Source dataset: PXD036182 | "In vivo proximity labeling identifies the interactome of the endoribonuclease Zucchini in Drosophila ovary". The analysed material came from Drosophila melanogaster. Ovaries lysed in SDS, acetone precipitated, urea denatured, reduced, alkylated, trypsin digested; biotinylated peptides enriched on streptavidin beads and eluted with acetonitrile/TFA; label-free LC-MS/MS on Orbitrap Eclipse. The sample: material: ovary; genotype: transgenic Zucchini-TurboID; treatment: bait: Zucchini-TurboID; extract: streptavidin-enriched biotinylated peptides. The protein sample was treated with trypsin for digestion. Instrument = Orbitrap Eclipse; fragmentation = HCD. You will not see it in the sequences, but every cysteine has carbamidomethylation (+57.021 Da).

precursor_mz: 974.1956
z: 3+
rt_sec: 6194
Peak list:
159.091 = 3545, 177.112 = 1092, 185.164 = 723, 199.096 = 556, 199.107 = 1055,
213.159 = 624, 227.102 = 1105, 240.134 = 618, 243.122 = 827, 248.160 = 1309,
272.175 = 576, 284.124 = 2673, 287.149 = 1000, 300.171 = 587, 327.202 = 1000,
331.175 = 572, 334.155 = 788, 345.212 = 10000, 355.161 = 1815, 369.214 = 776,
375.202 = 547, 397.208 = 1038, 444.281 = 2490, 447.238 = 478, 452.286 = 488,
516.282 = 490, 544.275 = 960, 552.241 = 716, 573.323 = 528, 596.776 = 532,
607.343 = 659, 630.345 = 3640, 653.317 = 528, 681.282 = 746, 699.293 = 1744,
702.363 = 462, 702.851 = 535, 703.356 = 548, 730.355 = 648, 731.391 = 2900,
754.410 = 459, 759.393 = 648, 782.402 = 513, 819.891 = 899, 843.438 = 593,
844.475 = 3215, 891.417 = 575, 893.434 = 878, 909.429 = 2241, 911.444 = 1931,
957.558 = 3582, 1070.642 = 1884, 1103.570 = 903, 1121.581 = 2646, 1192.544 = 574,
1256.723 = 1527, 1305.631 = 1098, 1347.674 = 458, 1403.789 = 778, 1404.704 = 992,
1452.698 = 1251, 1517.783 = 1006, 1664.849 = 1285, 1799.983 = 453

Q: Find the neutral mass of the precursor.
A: 2919.565 Da, i.e. (m/z − 1.00728) × 3.

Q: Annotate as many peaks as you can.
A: 248.160: y2 | 345.212: y3 | 444.281: y4 | 573.323: y5 | 630.345: y6 | 731.391: y7 | 844.475: y8 | 957.558: y9 | 1070.642: y10 | 1256.723: y11 | 1403.789: y12 | 1799.983: y16 | 213.159: b2 | 452.286: b5 | 782.402: b9 | 911.444: b10 | 1121.581: b12 | 1347.674: b14 | 1404.704: b15 | 1517.783: b16 | 1664.849: b17 | 327.202: y3-18 | 893.434: b10-18 | 1103.570: b12-18 | 185.164: a2 | 754.410: a9 | 199.107: internal-PT | 227.102: internal-EP | 240.134: internal-PAA | 272.175: internal-WL-28 | 284.124: internal-PEG | 300.171: internal-WL | 334.155: internal-FW | 355.161: internal-PAAD | 397.208: internal-LPEG | 447.238: internal-LFW | 544.275: internal-PEGLF | 607.343: internal-PLPEGL | 730.355: internal-PEGLFW | 159.091: Imm-W

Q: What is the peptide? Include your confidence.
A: VLPAADGGTEPLPEGLFWLLLTGEVPTK [0.99]

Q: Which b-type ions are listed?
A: b2, b5, b9, b10, b12, b14, b15, b16 and b17.

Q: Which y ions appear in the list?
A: y2, y3, y4, y5, y6, y7, y8, y9, y10, y11, y12 and y16.

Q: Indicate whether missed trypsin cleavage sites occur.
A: There are none.